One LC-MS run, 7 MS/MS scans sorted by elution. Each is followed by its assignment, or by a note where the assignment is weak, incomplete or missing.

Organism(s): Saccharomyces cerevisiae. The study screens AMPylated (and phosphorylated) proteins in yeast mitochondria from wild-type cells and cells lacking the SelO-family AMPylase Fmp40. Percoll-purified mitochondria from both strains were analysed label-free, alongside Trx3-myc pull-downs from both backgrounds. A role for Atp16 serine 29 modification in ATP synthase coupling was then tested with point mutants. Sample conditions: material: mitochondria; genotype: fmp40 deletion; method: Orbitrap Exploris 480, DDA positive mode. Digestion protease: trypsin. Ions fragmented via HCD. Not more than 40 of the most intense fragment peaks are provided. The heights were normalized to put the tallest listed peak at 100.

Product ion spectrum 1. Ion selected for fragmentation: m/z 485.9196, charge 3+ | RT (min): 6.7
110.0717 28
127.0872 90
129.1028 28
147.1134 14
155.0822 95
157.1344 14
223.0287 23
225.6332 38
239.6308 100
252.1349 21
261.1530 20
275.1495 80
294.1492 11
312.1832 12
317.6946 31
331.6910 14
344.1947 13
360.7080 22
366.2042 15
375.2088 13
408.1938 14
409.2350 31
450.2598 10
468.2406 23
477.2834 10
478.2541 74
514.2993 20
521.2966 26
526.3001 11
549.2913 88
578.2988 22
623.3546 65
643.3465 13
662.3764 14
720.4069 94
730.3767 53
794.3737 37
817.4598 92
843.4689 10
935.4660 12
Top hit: RPSHAISEGLNM(+15.99)K (0.99)
Backbone bonds with an ion: 9 of 12
Species: Saccharomyces cerevisiae
Residues the ladder does not order: R1-H4
Assigned peaks: imm(H) at 110.0717, y1-H2O at 129.1028, y1 at 147.1134, b4++ at 239.6308, b5++ at 275.1495, y2 at 294.1492, b6++ at 331.6910, y3-CH4SO at 344.1947, b7-H2O++ at 366.2042, b7++ at 375.2088, y3 at 408.1938, a4 at 450.2598, b9++ at 468.2406, b4 at 478.2541, y5-CH4SO at 514.2993, a5 at 521.2966, b5 at 549.2913, y5 at 578.2988, y6-CH4SO at 643.3465, b6 at 662.3764, y7-CH4SO at 730.3767, y7 at 794.3737, b9 at 935.4660

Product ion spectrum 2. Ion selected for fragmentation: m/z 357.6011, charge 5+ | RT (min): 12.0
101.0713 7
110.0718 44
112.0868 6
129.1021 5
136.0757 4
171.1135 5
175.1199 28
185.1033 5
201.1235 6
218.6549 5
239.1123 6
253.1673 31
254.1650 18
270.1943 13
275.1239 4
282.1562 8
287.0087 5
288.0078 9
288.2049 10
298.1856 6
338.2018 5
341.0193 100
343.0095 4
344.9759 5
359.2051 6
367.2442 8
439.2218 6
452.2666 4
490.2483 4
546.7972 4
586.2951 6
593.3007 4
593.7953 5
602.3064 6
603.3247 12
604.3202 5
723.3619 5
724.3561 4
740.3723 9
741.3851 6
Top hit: IRPPTQLTHHSNNLR (0.99)
Backbone bonds with an ion: 6 of 14
Species: Saccharomyces cerevisiae
Residues the ladder does not order: I1-R2, P4-T8, S11-N13
Assigned peaks: imm(Q) at 101.0713, imm(H) at 110.0718, imm(R-NH3) at 112.0868, y1 at 175.1199, b2-NH3 at 253.1673, b2 at 270.1943, int. HH at 275.1239, y2 at 288.2049, b6-H2O++ at 338.2018, b3 at 367.2442, y7++ at 439.2218, int. RPPT at 452.2666, y5-NH3 at 586.2951, y5 at 603.3247, y6-NH3 at 723.3619

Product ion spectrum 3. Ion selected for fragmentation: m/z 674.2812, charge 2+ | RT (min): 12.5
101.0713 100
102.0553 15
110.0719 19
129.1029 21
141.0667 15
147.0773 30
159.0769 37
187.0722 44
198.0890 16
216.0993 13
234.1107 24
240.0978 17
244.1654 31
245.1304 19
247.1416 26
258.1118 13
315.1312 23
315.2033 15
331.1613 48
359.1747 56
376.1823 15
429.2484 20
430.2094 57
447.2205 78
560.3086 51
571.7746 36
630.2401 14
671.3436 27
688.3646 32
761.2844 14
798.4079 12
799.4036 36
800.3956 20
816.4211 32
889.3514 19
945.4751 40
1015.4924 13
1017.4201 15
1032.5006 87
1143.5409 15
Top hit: HVMM(+15.99)DMQQPSQ (0.50); alternatively HVM(+15.99)MDMQQPSQ (0.35)
Same sequence; the site is what is uncertain.
Species: Saccharomyces cerevisiae
Assigned peaks, assuming the first: imm(Q) at 101.0713, imm(H) at 110.0719, y1 at 147.0773, y2-H2O at 216.0993, y2 at 234.1107, y3 at 331.1613, b5 at 630.2401, b6 at 761.2844, b7 at 889.3514, b8 at 1017.4201

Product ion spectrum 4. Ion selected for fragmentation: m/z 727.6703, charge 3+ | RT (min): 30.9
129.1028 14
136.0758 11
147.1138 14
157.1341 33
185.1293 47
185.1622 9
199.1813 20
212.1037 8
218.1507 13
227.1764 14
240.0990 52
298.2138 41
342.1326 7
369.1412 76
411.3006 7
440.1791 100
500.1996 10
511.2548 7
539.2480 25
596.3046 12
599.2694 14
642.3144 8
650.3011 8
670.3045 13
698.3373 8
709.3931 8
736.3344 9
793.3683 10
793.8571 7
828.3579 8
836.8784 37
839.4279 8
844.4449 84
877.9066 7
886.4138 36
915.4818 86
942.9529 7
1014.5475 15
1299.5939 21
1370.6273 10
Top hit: EDVDLYYTGEM(+15.99)SHHEVLK (0.60); alternatively anything else (0.40)
Assigned peaks: y1-H2O at 129.1028, imm(Y) at 136.0758, y1 at 147.1138, y11++ at 642.3144
Likely interfering peptide: ALLIVSNTAGSNSDKDYSQAK (3+, m/z 728.04): b2 at 185.1293, y2 at 218.1507, b3 at 298.2138, y5 at 596.3046, y7 at 839.4279, y13 at 1370.6273

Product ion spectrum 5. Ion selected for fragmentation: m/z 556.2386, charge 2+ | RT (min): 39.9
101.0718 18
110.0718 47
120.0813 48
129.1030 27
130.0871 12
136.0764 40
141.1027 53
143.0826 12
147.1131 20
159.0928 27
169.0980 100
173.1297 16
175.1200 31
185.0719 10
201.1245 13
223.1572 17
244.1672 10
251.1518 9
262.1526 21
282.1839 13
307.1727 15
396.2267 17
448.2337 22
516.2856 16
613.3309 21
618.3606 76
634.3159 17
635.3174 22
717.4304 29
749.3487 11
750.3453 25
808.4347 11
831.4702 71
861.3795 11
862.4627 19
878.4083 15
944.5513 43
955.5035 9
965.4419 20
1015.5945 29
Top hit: M(+15.99)SQDWWSR (0.90)
Backbone bonds with an ion: 5 of 7
Species: Saccharomyces cerevisiae
Residues the ladder does not order: M1-Q3
Assigned peaks: imm(Q) at 101.0718, imm(W) at 159.0928, y1 at 175.1200, y2 at 262.1526, y3 at 448.2337, y4 at 634.3159, y5 at 749.3487

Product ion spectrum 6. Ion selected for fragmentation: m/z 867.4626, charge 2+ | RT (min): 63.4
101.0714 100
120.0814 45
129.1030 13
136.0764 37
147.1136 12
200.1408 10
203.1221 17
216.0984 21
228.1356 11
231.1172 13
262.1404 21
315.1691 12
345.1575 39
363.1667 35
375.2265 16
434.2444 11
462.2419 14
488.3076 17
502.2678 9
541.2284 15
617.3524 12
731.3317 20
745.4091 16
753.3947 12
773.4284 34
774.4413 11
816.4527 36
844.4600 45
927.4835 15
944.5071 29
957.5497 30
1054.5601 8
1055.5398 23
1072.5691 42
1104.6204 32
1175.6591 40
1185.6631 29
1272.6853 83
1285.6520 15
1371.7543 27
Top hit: FSQVSLQQAQELLDK (0.99)
Backbone bonds with an ion: 12 of 14
Species: Saccharomyces cerevisiae
Residues the ladder does not order: F1-Q3
Assigned peaks: imm(Q) at 101.0714, imm(F) at 120.0814, y1-H2O at 129.1030, y1 at 147.1136, int. QV-CO at 200.1408, int. SQ at 216.0984, int. QV at 228.1356, y2 at 262.1404, int. SQV at 315.1691, b3-H2O at 345.1575, b3 at 363.1667, y3 at 375.2265, a4 at 434.2444, b4 at 462.2419, y4 at 488.3076, y5 at 617.3524, y6 at 745.4091, y7 at 816.4527, y8-NH3 at 927.4835, y8 at 944.5071, y9-H2O at 1054.5601, y9-NH3 at 1055.5398, y9 at 1072.5691, y10 at 1185.6631, y11 at 1272.6853, y12 at 1371.7543

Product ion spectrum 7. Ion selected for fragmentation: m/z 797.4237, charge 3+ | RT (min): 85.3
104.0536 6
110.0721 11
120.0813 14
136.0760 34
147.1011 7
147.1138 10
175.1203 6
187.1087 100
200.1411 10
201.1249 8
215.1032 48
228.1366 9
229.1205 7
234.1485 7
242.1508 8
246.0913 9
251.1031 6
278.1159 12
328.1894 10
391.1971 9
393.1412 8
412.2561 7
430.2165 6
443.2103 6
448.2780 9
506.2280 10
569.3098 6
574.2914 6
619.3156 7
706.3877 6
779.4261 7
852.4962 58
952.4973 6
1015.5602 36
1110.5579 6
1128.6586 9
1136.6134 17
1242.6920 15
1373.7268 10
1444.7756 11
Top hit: DVLDYNLLAMNIYPGHITLSK (0.99)
Backbone bonds with an ion: 13 of 20
Species: Saccharomyces cerevisiae
Residues the ladder does not order: D1-V2, Y5-L7, P14-I17, T18-L19
Assigned peaks: imm(M) at 104.0536, imm(H) at 110.0721, imm(Y) at 136.0760, y1 at 147.1138, a2 at 187.1087, int. NL-CO at 200.1411, int. LS at 201.1249, b2 at 215.1032, int. NL at 228.1366, int. LD at 229.1205, y2 at 234.1485, int. MN at 246.0913, int. YN at 278.1159, b3 at 328.1894, int. YNL at 391.1971, int. DYN at 393.1412, int. NLLA at 412.2561, int. LAMN at 430.2165, b4 at 443.2103, y4 at 448.2780, int. LDYN at 506.2280, y14++ at 779.4261, y8 at 852.4962, y9 at 1015.5602, y10 at 1128.6586, y11 at 1242.6920, y12 at 1373.7268, y13 at 1444.7756